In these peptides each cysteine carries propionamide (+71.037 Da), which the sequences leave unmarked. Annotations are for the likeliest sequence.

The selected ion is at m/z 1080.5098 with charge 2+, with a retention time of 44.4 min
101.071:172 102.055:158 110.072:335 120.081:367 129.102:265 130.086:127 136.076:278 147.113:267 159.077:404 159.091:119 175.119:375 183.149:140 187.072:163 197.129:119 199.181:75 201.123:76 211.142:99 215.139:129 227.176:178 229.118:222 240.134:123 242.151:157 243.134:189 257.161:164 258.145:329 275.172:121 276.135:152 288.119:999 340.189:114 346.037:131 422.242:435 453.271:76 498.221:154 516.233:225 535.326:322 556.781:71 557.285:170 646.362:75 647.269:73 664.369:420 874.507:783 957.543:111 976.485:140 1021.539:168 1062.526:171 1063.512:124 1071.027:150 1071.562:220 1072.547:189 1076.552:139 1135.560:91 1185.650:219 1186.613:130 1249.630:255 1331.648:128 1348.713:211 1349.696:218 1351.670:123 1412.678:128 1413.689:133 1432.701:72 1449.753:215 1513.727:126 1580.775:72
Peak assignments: {"147.113": "y1", "275.172": "y2", "422.242": "y3", "535.326": "y4", "664.369": "y5", "874.507": "y7", "1021.539": "y8", "1249.630": "y10", "1412.678": "y11", "1513.727": "y12", "159.077": "b2", "288.119": "b3", "516.233": "b5", "647.269": "b6", "129.102": "y1-H2O", "130.086": "y1-NH3", "257.161": "y2-H2O", "258.145": "y2-NH3", "646.362": "y5-H2O", "957.543": "y8-CH4SO", "1580.775": "y13-CH4SO", "498.221": "b5-H2O", "187.072": "int(GE)", "201.123": "int(ID-CO)", "215.139": "int(EI-CO)", "229.118": "int(ID)", "243.134": "int(EI)", "276.135": "int(FQ)", "340.189": "int(PIE)", "453.271": "int(PIEL)", "101.071": "Imm-Q", "102.055": "Imm-E", "120.081": "Imm-F", "136.076": "Imm-Y", "1413.689": "y11 13C"}
Call: TGEIDMTYNNM[Oxidation]PIELFQK
Est. probability: 0.99
Next best: none close
Calculated mass: 2158.9915 Da
Precursor error: +6.3 ppm
Explained intensity: 64%
Bond coverage: 13 of 17
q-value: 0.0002
Precursor neutral mass: 2159.005 Da

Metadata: Cleavage enzyme: trypsin. Analysis was carried out on Q Exactive.